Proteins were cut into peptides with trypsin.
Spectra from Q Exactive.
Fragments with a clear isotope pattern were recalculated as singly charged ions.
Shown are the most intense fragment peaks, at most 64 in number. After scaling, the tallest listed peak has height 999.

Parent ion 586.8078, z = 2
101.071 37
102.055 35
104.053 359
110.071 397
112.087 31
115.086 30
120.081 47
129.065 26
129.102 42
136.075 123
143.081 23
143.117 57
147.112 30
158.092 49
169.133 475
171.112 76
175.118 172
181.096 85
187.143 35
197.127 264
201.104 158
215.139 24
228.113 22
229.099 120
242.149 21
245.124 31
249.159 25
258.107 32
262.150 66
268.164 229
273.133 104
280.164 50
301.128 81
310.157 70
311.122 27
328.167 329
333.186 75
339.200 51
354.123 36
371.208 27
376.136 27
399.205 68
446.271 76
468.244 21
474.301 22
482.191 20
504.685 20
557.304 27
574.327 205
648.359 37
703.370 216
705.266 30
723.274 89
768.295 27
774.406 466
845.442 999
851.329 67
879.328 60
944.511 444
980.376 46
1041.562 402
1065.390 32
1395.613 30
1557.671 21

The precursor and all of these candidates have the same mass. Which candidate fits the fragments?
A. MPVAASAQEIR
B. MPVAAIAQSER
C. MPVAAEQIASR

Best fit: C
A count of matched b and y ions gives 9 for A, 9 for B and 13 for C.

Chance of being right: 99%
Annotated peaks: immonium Q 101.071 | immonium E 102.055 | immonium M 104.053 | immonium R-NH3 112.087 | internal AA-CO 115.086 | internal AA 143.081 | internal VA-CO 143.117 | y1-NH3 158.092 | internal PV-CO 169.133 | internal VA 171.112 | y1 175.118 | internal PV 197.127 | a2 201.104 | b2 229.099 | internal QI 242.149 | y2-NH3 245.124 | internal EQ 258.107 | y2 262.150 | internal PVA 268.164 | b3-H2O 310.157 | b3 328.167 | y3 333.186 | internal PVAA 339.200 | a4 371.208 | b4 399.205 | y4 446.271 | internal PVAAE 468.244 | y5-NH3 557.304 | y5 574.327 | y6 703.370 | y7 774.406 | y8 845.442 | y9 944.511 | y10 1041.562